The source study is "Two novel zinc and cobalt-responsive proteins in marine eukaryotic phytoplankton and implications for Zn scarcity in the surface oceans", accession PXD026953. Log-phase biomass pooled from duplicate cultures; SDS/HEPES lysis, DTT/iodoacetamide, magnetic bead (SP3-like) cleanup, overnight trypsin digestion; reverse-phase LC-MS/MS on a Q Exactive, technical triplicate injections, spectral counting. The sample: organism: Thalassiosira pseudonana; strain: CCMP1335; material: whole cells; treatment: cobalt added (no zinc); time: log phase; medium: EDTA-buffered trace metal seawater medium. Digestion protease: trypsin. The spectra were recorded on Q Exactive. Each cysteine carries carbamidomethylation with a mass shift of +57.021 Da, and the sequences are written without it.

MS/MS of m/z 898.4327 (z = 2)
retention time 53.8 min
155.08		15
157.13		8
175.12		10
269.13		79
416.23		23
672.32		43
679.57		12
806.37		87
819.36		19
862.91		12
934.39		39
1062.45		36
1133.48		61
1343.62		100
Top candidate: ALPGNPIAQDSNSDGSPR
Confidence in the match: very high, 99%
Modified residues: none
Share of listed intensity explained: 98%
Bond coverage: 9 of 17
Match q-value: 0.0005
Source protein: ATP sulfurylase (THAPSDRAFT_269714, B8CBW8)
Protein positions: 783-800
Observed mass: 1794.851 Da
Residues the ladder does not order: P3-N5, P6-I7, S11-D14, G15-P17
Fragment assignments: 155.08 is int(PG); 157.13 is a2; 175.12 is y1; 269.13 is int(PGN); 416.23 is y4; 672.32 is y13(2+); 806.37 is y16(2+); 819.36 is y8; 862.91 is y17(2+); 934.39 is y9; 1062.45 is y10; 1133.48 is y11; 1343.62 is y13